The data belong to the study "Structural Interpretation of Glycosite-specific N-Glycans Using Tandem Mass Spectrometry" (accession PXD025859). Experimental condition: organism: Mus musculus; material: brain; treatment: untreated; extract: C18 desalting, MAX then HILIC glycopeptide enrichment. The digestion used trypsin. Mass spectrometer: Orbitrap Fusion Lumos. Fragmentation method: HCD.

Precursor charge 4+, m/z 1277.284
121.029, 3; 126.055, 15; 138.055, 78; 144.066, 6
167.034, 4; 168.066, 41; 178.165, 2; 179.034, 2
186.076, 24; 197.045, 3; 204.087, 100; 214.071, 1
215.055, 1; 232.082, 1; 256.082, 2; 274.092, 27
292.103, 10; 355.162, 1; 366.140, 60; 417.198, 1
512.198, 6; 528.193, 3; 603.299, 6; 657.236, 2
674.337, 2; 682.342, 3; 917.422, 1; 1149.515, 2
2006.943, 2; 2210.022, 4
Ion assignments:
y(5) 603.299
y(6) 674.337
y(8) 917.422
y(10) 1149.515
HexNAc fragment oxonium 138.055
HexNAc fragment oxonium 144.066
HexNAc-2H2O oxonium 168.066
HexNAc-H2O oxonium 186.076
HexNAc oxonium 204.087
NeuAc-H2O oxonium 274.092
NeuAc oxonium 292.103
HexHexNAc oxonium 366.140
HexHexNAcFuc oxonium 512.198
Hex2HexNAc oxonium 528.193
HexHexNAcNeuAc oxonium 657.236
Y0 2006.943
Y1 2210.022
Candidates, best first:
1. AVISMLNETMNEAPEETK plus an N-glycan near 3098 Da; its composition is open, taking the precursor as the M+1 isotope peak	fairly confident, 90%
Precursor neutral mass: 5105.107 Da